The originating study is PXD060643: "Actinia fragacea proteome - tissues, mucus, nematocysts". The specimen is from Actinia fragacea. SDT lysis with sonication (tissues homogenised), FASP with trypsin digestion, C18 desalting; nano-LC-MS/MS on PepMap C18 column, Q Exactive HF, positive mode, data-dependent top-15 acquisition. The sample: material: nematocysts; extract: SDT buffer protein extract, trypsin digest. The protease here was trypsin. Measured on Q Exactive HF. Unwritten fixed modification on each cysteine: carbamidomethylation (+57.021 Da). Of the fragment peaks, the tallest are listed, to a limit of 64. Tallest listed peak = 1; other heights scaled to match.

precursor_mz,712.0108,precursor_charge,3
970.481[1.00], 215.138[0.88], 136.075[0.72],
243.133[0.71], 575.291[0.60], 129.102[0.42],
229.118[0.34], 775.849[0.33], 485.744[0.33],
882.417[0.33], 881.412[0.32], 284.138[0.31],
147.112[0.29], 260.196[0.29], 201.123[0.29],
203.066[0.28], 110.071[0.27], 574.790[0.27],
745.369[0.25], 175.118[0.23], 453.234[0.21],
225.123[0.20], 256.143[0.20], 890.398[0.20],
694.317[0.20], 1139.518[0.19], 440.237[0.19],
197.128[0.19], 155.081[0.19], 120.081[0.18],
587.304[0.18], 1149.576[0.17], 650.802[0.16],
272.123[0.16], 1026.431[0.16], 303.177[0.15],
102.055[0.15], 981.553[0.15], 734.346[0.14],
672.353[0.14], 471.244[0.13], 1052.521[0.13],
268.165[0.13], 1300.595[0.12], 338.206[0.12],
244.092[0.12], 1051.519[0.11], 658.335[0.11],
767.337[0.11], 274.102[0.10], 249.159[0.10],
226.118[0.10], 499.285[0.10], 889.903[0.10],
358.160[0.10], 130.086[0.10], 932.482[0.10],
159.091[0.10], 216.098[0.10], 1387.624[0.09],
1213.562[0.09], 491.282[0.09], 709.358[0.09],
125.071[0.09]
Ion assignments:
175.118 → y1 +R
303.177 → y2 +Q
440.237 → y3 +H
587.304 → y4 +F
658.335 → y5 +A
745.369 → y6 +S
970.481 → y8 +PQ
485.744 → y8²⁺
1213.562 → y10 +NE
1300.595 → y11 +S
650.802 → y11²⁺
1387.624 → y12 +S
694.317 → y12²⁺
775.849 → y13²⁺ +Y
889.903 → y15²⁺ +DI
243.133 → b2 +EL
471.244 → b4 +ID
767.337 → y13-NH3²⁺
225.123 → b2-H2O
338.206 → b3-H2O
453.234 → b4-H2O
102.055 → a1
215.138 → a2
201.123 → int. ID-CO
216.098 → int. QS
226.118 → int. PQ
229.118 → int. ID
244.092 → int. NE
110.071 → Imm-H
120.081 → Imm-F
136.075 → Imm-Y
890.398 → y15²⁺+i
Peptide call: ELIDIYSSNEPQSAFHQR - 99%
Chemical formula: C93H140N26O32
Calculated monoisotopic mass: 2133.0127 Da
Precursor error: -1.0 ppm
Bonds covered: 14 of 17
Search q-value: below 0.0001
Source protein: 26S proteasome regulatory subunit RPN3 (LOC116304446, A0A6P8IS90)
Protein positions: 428-445
Residues whose order the peaks leave open: E1-L2, N9-E10, P11-Q12